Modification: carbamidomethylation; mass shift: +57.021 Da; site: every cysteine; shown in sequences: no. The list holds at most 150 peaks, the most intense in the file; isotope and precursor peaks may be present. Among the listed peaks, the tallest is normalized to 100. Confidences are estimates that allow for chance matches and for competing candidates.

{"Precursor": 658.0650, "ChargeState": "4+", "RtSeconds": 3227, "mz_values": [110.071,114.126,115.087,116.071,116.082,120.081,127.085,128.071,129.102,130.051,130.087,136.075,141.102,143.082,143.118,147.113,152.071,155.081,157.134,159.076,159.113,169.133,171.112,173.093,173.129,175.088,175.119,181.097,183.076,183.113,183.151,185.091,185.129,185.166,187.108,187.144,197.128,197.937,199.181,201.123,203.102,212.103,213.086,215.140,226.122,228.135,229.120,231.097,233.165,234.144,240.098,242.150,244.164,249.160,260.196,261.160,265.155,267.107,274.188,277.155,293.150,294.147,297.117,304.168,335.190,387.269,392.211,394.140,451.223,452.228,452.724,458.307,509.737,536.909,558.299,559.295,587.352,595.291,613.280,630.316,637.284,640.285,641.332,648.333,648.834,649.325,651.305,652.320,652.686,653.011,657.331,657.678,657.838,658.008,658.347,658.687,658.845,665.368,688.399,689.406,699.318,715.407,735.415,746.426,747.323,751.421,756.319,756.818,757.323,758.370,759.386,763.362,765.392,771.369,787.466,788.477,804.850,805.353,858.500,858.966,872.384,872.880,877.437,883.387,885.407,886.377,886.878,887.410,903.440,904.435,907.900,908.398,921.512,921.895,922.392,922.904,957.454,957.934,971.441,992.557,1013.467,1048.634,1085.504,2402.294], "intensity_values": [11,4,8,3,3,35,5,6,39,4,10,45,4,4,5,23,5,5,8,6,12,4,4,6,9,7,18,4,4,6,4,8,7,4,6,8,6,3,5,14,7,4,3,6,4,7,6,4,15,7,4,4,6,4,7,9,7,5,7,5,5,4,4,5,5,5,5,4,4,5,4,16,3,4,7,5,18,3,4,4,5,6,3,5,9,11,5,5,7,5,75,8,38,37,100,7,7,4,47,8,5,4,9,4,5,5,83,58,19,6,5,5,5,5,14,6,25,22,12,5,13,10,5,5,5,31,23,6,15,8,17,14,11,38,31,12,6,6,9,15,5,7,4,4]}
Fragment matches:
imm(F)	120.081
imm(Y)	136.075
int AV-CO	143.118
int AI-CO	157.134
int SA	159.076
int AV	171.112
int VT-CO	173.129
y1	175.119
int VT-H2O	183.113
int PS	185.091
int AI	185.129
int VT	201.123
int TE-CO	203.102
int DP	213.086
int TE	231.097
y2	274.188
y3	387.269
y4	458.307
b13+++	536.909
y5	587.352
y6	688.399
y6 iso1	689.406
b12-H2O++	747.323
b12++	756.319
b12++ iso1	756.818
b12++ iso2	757.323
y7	787.466
y7 iso1	788.477
b13++	804.850
b13++ iso1	805.353
y8	858.500
b14++	886.377
b14++ iso1	886.878
b15++	921.895
b15++ iso1	922.392
b16++	971.441
Candidates, best first:
1) YFEDRRPSANCDPYAVTEAIVR 90%
Modifications: only the fixed ones; Monoisotopic mass: 2628.2391 Da; Mass error: -3.1 ppm; Matched intensity: 41%; Bonds covered: 10 of 21; Specificity: one end was not made by the enzyme; Order not fixed by the main ion series: Y1-D12

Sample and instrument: Organisms in this study: Homo sapiens and Mus musculus. Experimental condition: strain: C57BL/6; material: cerebellum; genotype: wild type; extract: whole tissue lysate (8 M urea); method: Orbitrap Exploris 480. Digestion enzyme: trypsin. Acquired with HCD fragmentation.